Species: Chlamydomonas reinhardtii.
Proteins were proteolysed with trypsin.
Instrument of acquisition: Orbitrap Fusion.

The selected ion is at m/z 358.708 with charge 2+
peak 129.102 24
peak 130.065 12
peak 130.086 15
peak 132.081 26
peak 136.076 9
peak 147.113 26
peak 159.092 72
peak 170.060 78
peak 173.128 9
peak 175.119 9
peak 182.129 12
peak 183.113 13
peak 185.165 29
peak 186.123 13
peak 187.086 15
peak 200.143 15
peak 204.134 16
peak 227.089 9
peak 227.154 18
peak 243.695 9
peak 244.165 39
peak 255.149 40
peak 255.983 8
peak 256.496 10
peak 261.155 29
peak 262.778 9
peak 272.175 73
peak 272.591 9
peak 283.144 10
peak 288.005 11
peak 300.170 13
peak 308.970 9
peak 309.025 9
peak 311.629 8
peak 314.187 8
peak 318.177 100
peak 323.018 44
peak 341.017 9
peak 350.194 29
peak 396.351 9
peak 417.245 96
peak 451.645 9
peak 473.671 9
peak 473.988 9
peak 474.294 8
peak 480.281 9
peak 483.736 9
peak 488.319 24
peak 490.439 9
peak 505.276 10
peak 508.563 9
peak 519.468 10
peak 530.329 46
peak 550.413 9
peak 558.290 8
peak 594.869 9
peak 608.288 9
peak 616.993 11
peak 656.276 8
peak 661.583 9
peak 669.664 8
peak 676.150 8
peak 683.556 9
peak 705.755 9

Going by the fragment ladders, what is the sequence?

For precursor m/z 358.708 and charge 2+: neutral mass 715.401 Da.

Here is the y series, read from the C-terminus and starting from water plus a proton (19.018):
y1 147.113: +128.095 = K
y2 204.134: +57.021 = G
y3 261.155: +57.021 = G
y4 318.177: +57.022 = G
y5 417.245: +99.068 = V
y6 530.329: +113.084 = L/I
Remainder from the last y ion to MH+: 186.08 = W

The matched peptide reads WIVGGGK and has a calculated mass of 715.402 Da. The mass differences alone cannot distinguish L from I.

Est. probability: 0.99
Explained peaks:
129.102,y1-H2O
130.086,y1-NH3
147.113,y1
159.092,imm(W)
186.123,y2-H2O
204.134,y2
261.155,y3
272.175,a2
300.170,b2
318.177,y4
350.194,prec-NH3++
417.245,y5
530.329,y6